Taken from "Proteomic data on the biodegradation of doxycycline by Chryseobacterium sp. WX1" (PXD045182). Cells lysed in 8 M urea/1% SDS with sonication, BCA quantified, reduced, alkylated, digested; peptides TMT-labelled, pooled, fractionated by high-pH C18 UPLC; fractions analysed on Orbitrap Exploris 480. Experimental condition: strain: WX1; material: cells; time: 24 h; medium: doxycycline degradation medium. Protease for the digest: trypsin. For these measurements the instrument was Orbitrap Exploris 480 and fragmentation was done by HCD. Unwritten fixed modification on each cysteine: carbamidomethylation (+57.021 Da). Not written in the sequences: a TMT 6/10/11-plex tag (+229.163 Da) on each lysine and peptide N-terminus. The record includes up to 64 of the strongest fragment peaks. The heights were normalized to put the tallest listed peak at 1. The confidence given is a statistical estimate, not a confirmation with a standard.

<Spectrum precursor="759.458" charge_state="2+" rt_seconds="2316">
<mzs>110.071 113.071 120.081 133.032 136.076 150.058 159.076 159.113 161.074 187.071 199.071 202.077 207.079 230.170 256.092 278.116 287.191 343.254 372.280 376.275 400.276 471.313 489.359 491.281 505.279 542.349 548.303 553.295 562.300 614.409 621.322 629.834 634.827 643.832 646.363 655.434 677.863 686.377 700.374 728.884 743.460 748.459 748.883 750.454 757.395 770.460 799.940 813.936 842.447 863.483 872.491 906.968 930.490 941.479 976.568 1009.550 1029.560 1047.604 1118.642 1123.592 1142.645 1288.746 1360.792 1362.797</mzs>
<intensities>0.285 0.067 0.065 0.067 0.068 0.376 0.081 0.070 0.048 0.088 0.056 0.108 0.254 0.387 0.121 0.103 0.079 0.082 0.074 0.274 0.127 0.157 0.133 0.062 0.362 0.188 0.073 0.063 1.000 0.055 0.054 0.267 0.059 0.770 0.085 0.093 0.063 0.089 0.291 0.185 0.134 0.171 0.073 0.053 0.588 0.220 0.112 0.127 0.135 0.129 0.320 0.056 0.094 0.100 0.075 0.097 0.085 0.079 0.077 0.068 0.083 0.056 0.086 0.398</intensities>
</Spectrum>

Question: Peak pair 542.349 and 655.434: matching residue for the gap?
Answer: The separation is 113.085, consistent with leucine or isoleucine (L/I) at residue mass 113.084.

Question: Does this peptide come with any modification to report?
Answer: Nope.

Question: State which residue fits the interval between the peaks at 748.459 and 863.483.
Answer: Subtraction gives 115.024, which matches the residue mass of aspartate (D) (115.027).

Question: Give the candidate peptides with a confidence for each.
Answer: GLAAIDCVLK
Conf.: 99%
Runners-up: nothing close

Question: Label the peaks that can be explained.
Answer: tag ion = 230.170; b1 = 287.191; a2 = 372.280; y1 = 376.275; b2 = 400.276; b3 = 471.313; y2 = 489.359; b4 = 542.349; b5 = 655.434; y4 = 748.459; p-H2O^2+ = 750.454; b6 = 770.460; y5 = 863.483; b7 = 930.490; y6 = 976.568; b8 = 1029.560; y7 = 1047.604; y8 = 1118.642; b9 = 1142.645

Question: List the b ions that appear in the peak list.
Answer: b1, b2, b3, b4, b5, b6, b7, b8 and b9.

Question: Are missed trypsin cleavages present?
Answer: No site was missed.

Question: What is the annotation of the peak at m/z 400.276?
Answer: Ion b2 is the peak at m/z 400.276: the first 2 residues (GL), charge 1+.

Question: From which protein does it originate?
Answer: Cystathionine gamma-synthase (EG352_09805, A0AAD0YTK4, Chryseobacterium indologenes), residues 74 to 83; it is shared, with other genes numbering 5.